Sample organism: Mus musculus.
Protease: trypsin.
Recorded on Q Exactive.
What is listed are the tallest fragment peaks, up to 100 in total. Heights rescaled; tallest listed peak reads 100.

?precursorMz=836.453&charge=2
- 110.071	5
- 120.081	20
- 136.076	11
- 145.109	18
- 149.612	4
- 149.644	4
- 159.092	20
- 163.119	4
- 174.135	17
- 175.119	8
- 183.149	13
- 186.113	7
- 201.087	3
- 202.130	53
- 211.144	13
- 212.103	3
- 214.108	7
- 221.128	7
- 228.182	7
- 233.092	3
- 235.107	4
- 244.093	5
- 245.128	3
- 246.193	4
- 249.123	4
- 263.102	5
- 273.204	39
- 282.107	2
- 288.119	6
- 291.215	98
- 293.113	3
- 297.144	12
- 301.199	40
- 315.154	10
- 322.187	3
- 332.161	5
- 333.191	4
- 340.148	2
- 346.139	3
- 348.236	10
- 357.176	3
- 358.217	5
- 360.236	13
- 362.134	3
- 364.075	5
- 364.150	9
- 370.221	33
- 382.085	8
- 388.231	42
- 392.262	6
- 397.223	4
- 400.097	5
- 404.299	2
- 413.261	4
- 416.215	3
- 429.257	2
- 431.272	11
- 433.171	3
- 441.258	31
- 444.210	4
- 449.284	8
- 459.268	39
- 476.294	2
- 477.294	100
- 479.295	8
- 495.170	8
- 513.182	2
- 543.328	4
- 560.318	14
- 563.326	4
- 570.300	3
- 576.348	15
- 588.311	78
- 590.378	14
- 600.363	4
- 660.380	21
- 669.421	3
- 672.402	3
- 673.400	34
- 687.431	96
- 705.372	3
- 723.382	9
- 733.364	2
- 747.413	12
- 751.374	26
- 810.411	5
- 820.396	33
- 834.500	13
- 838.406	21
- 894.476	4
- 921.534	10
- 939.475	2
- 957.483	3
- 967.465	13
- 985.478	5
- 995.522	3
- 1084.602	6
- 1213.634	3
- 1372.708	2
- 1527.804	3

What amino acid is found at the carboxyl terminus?
Lysine, symbol K.

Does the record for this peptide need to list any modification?
Yes, as follows: an iTRAQ 4-plex tag on the N-terminus and an iTRAQ 4-plex tag on K12.

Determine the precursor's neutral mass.
1670.891 Da [(m/z − 1.00728) × 2].

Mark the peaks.
m/z 120.081: F immonium
m/z 136.076: Y immonium
m/z 145.109: intact tag
m/z 159.092: W immonium
m/z 174.135: a(1)
m/z 183.149: int. PL-CO
m/z 201.087: int. AE
m/z 202.130: b(1)
m/z 211.144: int. PL
m/z 235.107: int. SF
m/z 245.128: int. FP
m/z 273.204: a(2)
m/z 288.119: int. SAE
m/z 291.215: y(1)
m/z 293.113: int. EY
m/z 301.199: b(2)
m/z 332.161: int. SFP
m/z 346.139: int. AEY-H2O
m/z 360.236: a(3)
m/z 364.150: int. AEY
m/z 370.221: b(3)-H2O
m/z 388.231: b(3)
m/z 397.223: int. PLW
m/z 431.272: a(4)
m/z 441.258: b(4)-H2O
m/z 459.268: b(4)
m/z 477.294: y(2)
m/z 560.318: a(5)
m/z 570.300: b(5)-H2O
m/z 588.311: b(5)
m/z 590.378: y(3)
m/z 669.421: y(4)-H2O
m/z 687.431: y(4)
m/z 723.382: a(6)
m/z 733.364: b(6)-H2O
m/z 751.374: b(6)
m/z 810.411: a(7)
m/z 820.396: b(7)-H2O
m/z 834.500: y(5)
m/z 838.406: b(7)
m/z 921.534: y(6)
m/z 957.483: a(8)
m/z 967.465: b(8)-H2O
m/z 985.478: b(8)
m/z 1084.602: y(7)
m/z 1213.634: y(8)

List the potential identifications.
[iTRAQ4plex]-GVSAEYSFPLWK[iTRAQ4plex]
P(correct): 99%
Competing matches: none

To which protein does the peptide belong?
Sorting and assembly machinery component 50 homolog (Samm50, Q8BGH2), residues 210 to 221.

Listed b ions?
b1, b2, b3, b4, b5, b6, b7 and b8.

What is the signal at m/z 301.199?
The m/z 301.199 peak is b(2), meaning the first 2 residues (GV), charge 1+.

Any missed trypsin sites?
None.